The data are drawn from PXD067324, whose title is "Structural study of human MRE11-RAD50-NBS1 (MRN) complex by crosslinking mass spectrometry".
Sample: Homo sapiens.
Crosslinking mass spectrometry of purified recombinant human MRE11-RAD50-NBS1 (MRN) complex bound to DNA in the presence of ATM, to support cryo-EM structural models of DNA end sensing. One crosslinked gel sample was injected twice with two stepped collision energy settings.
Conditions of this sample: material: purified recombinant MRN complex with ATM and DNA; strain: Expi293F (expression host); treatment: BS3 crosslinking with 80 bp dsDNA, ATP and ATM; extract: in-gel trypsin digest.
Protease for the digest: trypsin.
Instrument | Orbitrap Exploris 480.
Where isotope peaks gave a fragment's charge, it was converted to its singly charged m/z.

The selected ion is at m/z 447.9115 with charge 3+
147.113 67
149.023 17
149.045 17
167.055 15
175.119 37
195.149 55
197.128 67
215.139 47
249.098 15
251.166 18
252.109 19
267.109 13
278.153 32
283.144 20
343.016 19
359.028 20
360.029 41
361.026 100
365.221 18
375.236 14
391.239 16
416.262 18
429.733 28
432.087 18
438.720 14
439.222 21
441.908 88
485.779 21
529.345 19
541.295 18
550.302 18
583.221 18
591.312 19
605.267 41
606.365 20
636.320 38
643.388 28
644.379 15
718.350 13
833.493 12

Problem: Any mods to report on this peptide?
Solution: None to report.

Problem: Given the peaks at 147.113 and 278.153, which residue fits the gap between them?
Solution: The gap equals 131.040 and corresponds to methionine (M), which has a residue mass of 131.040.

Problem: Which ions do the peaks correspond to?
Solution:
147.113 → y1
278.153 → y2
391.239 → y3
606.365 → y5
833.493 → y7
485.779 → y8++
550.302 → y9++
541.295 → y9-H2O++
605.267 → b5-H2O
718.350 → b6-H2O
215.139 → a2
441.908 → prec-H2O+++

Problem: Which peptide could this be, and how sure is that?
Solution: EIEHNLSKIMK
Certainty: 99%

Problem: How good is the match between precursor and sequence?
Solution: The calculated value is m/z 447.9114, and the resulting error is +0.3 ppm.

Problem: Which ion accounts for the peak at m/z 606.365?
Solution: Ion: y5. m/z: 606.365. Corresponds to the last 5 residues (SKIMK), charge 1+.

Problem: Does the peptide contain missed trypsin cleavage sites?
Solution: It contains 1, located after K8.